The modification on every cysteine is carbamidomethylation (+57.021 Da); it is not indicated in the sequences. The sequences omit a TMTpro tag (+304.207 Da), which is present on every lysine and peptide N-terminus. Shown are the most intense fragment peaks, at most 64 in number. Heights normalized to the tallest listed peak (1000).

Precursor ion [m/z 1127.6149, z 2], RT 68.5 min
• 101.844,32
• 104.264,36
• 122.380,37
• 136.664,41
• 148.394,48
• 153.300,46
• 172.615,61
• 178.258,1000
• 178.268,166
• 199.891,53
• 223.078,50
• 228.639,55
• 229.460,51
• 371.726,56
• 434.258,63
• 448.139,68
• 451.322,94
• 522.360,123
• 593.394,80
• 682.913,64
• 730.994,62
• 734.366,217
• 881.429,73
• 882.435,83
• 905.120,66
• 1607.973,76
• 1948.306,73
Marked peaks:
| m/z | ion |
|---|---|
| 734.366 | b4 |
| 522.360 | y2 |
| 451.322 | y1 |
| 593.394 | y3 |
| 881.429 | b5 |
| 434.258 | b1 |
Potential peptides:
1) EGQDFPVQVEEVAAK (prob. 0.90)
Modified residues: only the fixed ones
Precursor mass error: +0.6 ppm
Matched intensity: 23%
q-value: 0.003
Species: Mus musculus
Measured neutral mass: 2253.215 Da

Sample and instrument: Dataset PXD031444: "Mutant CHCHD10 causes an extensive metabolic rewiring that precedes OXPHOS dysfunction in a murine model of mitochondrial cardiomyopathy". Sample source (organism): Mus musculus. The protein sample was treated with trypsin for digestion. Mass spectrometer: Orbitrap Fusion Lumos. Fragmentation method: HCD.